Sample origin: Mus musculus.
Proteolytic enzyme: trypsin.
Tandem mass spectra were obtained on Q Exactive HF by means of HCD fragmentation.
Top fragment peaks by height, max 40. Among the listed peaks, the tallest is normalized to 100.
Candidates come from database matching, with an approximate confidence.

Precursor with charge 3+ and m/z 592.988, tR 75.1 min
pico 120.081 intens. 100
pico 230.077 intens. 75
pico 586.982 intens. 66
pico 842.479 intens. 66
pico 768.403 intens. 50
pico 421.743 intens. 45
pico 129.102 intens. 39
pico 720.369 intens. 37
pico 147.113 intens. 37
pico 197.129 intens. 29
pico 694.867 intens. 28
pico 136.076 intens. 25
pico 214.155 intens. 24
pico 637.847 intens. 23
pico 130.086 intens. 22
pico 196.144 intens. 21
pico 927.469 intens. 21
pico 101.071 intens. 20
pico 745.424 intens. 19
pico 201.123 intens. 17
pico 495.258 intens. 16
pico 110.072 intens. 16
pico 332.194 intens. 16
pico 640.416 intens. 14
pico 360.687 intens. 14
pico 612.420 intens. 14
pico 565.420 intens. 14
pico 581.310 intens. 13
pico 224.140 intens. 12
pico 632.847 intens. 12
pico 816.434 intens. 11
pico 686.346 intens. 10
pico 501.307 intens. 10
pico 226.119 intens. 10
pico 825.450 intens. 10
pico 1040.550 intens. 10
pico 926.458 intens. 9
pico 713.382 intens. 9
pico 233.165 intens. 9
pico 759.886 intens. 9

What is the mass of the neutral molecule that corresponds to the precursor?
1775.942 Da, from (m/z − 1.00728) × 3.

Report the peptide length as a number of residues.
It has 15 residues.

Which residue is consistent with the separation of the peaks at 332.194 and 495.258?
Delta = 163.064; match: tyrosine (Y) (residue mass 163.063).

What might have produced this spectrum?
* QLFNGLRDLPQYGQK	0.99

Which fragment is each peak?
101.07  a(1)
120.08  immonium F
129.10  y(1)-H2O
130.09  y(1)-NH3
136.08  immonium Y
147.11  y(1)
214.16  a(2)
224.14  b(2)-H2O
226.12  internal-PQ
332.19  y(3)
360.69  y(6)(2+)
495.26  y(4)
586.98  p-H2O(3+)
632.85  b(11)-H2O(2+)
637.85  y(11)(2+)
694.87  y(12)(2+)
720.37  y(6)
759.89  y(13)-NH3(2+)
768.40  y(13)(2+)
816.43  y(7)-NH3
927.47  b(8)-NH3
1040.55  b(9)-NH3

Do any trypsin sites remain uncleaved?
1, C-terminal to R7.

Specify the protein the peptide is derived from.
Protein SCAI (Scai, Q8C8N2), residues 71 to 85.

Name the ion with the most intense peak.
You are looking at immonium F at m/z 120.081, which corresponds to the immonium ion of phenylalanine.

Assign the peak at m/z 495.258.
It is y(4) at m/z 495.258: the last 4 residues (YGQK), charge 1+.